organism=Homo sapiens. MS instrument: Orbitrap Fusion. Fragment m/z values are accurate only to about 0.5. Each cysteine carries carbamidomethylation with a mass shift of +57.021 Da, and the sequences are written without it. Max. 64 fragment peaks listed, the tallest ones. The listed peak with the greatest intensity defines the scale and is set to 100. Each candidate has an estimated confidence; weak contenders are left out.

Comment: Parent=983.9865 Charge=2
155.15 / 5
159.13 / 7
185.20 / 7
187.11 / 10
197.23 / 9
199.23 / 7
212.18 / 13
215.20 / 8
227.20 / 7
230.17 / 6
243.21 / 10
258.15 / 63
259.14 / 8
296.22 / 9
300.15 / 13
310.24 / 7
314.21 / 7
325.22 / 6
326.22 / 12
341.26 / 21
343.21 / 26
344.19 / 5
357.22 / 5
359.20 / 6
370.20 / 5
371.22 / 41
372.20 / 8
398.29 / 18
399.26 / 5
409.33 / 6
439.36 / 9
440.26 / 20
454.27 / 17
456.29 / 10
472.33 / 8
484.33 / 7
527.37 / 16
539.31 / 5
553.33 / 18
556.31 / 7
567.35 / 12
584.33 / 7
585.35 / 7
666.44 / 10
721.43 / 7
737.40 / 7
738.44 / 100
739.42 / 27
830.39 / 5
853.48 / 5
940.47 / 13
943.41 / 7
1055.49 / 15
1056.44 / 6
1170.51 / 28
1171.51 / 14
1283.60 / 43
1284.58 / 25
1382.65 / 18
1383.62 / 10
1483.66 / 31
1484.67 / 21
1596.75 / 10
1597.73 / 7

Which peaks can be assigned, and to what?
155.15 y1 +K(+8.01)
341.26 y2 +W
527.37 y3 +W
738.44 y5 +PN
853.48 y6 +D
940.47 y7 +S
1055.49 y8 +D
1170.51 y9 +D
1283.60 y10 +L
1382.65 y11 +V
1483.66 y12 +T
1596.75 y13 +I
258.15 b3 +AGE
371.22 b4 +I
484.33 b5 +I
585.35 b6 +T
721.43 y5-NH3
567.35 b6-H2O
666.44 b7-H2O
230.17 a3
343.21 a4
456.29 a5
159.13 Imm-W
372.20 b4 M+1
739.42 y5 M+1
1056.44 y8 M+1
1171.51 y9 M+1
1284.58 y10 M+1
1383.62 y11 M+1
1484.67 y12 M+1
1597.73 y13 M+1

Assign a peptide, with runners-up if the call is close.
AGEIITVLDDSDPNWWK(+8.01) (secure, 99%)

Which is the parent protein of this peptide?
Signal transducing adapter molecule 1 (STAM, Q92783), residues 233 to 249.